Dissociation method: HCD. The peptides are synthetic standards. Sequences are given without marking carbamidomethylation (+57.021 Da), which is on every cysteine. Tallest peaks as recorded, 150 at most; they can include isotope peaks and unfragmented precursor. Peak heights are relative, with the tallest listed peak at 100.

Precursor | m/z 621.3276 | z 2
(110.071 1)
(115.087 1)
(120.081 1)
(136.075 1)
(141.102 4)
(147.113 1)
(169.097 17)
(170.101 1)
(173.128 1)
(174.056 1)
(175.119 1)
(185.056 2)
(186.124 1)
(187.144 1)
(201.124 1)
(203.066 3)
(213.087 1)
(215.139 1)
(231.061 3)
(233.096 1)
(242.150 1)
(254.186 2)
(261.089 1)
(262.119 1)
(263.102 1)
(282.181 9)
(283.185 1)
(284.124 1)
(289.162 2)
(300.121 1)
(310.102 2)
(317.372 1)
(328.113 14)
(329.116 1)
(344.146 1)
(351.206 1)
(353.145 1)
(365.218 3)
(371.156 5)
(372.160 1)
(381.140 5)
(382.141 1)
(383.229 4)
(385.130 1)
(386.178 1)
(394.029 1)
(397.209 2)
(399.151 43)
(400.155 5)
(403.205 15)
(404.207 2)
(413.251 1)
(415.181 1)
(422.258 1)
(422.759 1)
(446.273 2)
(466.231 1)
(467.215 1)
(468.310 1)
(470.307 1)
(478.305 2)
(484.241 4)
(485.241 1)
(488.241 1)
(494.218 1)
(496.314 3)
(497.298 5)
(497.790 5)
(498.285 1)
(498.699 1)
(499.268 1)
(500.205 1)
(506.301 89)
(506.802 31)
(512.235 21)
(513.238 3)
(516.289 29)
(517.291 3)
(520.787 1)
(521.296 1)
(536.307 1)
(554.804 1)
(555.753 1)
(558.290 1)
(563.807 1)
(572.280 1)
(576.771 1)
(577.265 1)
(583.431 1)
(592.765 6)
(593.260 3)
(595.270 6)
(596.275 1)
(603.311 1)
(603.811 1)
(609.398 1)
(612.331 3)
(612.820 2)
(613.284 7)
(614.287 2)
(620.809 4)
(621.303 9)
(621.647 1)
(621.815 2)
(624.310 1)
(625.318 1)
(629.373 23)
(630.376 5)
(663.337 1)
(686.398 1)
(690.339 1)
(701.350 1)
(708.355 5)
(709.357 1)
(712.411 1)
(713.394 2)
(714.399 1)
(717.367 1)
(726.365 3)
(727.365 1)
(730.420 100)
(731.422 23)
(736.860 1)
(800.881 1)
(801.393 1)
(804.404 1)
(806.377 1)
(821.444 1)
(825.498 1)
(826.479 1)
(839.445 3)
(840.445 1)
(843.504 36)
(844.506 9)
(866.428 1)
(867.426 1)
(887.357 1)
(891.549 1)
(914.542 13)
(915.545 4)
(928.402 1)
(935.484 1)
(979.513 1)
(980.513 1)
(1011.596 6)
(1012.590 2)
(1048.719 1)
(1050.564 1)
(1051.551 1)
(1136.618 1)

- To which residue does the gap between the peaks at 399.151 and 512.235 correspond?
  The spacing comes out at 113.084. That corresponds to leucine or isoleucine (L/I), residue mass 113.084.

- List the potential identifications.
  DDPAITLLNNR, very high

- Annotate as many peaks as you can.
  141.10  int(PA-CO)
169.10  int(PA)
170.10  int(PA) M+1
175.12  y1
187.14  int(IT-CO)
203.07  a2
213.09  int(DP)
215.14  int(IT)
231.06  b2
282.18  int(PAI)
283.19  int(PAI) M+1
284.12  int(DPA)
289.16  y2
300.12  a3
310.10  b3-H2O
328.11  b3
329.12  b3 M+1
371.16  a4
372.16  a4 M+1
381.14  b4-H2O
382.14  b4-H2O M+1
383.23  int(PAIT)
386.18  y3-NH3
397.21  int(DPAI)
399.15  b4
400.16  b4 M+1
403.21  y3
404.21  y3 M+1
413.25  y7-H2O++
422.26  y7++
422.76  y7++ M+1
484.24  a5
485.24  a5 M+1
496.31  int(PAITL)
497.30  y9-H2O++
497.79  y9-NH3++
506.30  y9++
506.80  y9++ M+1
512.24  b5
513.24  b5 M+1
516.29  y4
517.29  y4 M+1
554.80  y10-H2O++
595.27  b6-H2O
596.28  b6-H2O M+1
609.40  int(PAITLL)
612.82  precursor-NH3++
613.28  b6
614.29  b6 M+1
629.37  y5
630.38  y5 M+1
708.36  b7-H2O
709.36  b7-H2O M+1
712.41  y6-H2O
713.39  y6-NH3
714.40  y6-NH3 M+1
726.37  b7
727.37  b7 M+1
730.42  y6
731.42  y6 M+1
821.44  b8-H2O
825.50  y7-H2O
826.48  y7-NH3
839.45  b8
840.45  b8 M+1
843.50  y7
844.51  y7 M+1
914.54  y8
915.55  y8 M+1
935.48  b9-H2O
1011.60  y9

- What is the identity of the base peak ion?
  m/z 730.420 is y6: the last 6 residues (TLLNNR), charge 1+.

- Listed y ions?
  y1, y2, y3, y4, y5, y6, y7, y8 and y9.